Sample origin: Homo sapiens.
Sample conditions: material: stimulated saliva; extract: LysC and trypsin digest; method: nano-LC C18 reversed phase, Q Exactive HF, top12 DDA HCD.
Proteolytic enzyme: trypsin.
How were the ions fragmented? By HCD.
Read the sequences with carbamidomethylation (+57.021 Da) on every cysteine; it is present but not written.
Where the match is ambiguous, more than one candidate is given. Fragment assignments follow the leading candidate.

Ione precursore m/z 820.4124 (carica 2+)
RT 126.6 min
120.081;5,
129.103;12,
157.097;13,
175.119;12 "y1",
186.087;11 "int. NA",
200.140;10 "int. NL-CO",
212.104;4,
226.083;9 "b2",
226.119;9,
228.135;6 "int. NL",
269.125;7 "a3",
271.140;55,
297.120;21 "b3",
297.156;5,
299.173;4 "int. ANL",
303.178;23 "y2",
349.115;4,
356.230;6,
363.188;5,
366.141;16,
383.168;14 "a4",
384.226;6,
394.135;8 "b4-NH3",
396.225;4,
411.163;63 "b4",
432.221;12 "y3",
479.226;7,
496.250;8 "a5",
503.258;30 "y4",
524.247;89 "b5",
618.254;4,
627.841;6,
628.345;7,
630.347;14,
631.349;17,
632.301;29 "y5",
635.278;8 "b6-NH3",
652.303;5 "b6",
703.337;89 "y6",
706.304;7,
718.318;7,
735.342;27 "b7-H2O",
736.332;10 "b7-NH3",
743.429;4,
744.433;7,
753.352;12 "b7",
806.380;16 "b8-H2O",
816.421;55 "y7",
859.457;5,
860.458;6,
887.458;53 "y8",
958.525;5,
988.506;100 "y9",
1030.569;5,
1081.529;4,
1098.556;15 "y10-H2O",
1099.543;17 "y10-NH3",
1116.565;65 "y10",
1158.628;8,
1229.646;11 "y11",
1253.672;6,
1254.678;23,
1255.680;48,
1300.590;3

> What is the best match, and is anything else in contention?
1. (pyro)-QNANLQTAIAEAEQR, 0.90

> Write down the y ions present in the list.
y1, y2, y3, y4, y5, y6, y7, y8, y9, y10 and y11.

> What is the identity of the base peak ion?
It is y9 at m/z 988.506: the last 9 residues (TAIAEAEQR), charge 1+.